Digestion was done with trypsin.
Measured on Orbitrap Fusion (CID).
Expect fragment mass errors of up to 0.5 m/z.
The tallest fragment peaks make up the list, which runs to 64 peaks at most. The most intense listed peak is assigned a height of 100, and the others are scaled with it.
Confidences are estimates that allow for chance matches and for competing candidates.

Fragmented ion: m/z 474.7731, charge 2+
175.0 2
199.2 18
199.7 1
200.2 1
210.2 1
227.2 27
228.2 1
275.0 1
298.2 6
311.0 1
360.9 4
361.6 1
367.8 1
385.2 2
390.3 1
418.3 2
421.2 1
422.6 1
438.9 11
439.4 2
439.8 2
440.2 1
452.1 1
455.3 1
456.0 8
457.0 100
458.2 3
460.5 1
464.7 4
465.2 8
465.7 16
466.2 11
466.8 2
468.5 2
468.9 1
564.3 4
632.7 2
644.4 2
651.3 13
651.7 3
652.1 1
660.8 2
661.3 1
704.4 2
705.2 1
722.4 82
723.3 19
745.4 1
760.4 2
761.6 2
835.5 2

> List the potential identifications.
1. LLASSSSVGK	0.99

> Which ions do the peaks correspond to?
a2 at 199.2, b2 at 227.2, b3 at 298.2, b4 at 385.2, y9(2+) at 418.3, prec-H2O(2+) at 465.7, y6 at 564.3, y7 at 651.3, y8-H2O at 704.4, y8-H2O M+1 at 705.2, y8 at 722.4, y8 M+1 at 723.3